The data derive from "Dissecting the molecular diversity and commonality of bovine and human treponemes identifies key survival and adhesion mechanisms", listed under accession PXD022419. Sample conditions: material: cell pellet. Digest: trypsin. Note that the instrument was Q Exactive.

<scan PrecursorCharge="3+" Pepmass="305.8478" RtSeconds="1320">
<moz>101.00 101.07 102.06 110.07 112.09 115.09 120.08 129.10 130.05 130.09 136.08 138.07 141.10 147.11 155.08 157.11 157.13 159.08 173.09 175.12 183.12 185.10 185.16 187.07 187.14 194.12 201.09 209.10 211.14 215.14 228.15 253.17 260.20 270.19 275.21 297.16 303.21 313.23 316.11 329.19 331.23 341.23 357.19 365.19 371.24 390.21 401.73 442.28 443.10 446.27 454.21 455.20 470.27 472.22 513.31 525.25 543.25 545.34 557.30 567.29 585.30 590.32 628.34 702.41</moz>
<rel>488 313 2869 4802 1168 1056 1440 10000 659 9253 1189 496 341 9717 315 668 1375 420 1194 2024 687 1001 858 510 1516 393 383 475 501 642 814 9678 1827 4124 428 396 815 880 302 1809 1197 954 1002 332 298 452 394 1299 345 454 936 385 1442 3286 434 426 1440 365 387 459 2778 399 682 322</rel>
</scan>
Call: LRAEDAIK 0.99
PTMs: none; Elemental formula: C39H70N12O13; Theoretical neutral mass: 914.5185 Da; Matched intensity: 69%; Bond coverage: 7 of 7; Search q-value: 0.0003; Protein match: Uncharacterized protein (FUT82_16415, A0A0B7GZK3); Location: 230-237; Precursor neutral mass: 914.522 Da; Order not shown by the fragments: none
Fragment assignments:
y1-H2O: 129.10
y1: 147.11
b2-NH3: 253.17
y1-NH3: 130.09
b2: 270.19
int(RAED): 472.22
immonium E: 102.06
b5: 585.30
y2: 260.20
b4: 470.27
a4: 442.28
y3: 331.23
int(AE-CO): 173.09
immonium R-NH3: 112.09
int(RAE): 357.19
b3: 341.23
a3: 313.23
int(RA): 228.15
y6-H2O: 628.34
int(DA): 187.07
b5-H2O: 567.29
y4: 446.27
int(DA-CO): 159.08
y7^2+: 401.73
y5-H2O: 557.30
int(AE): 201.09
int(AED): 316.11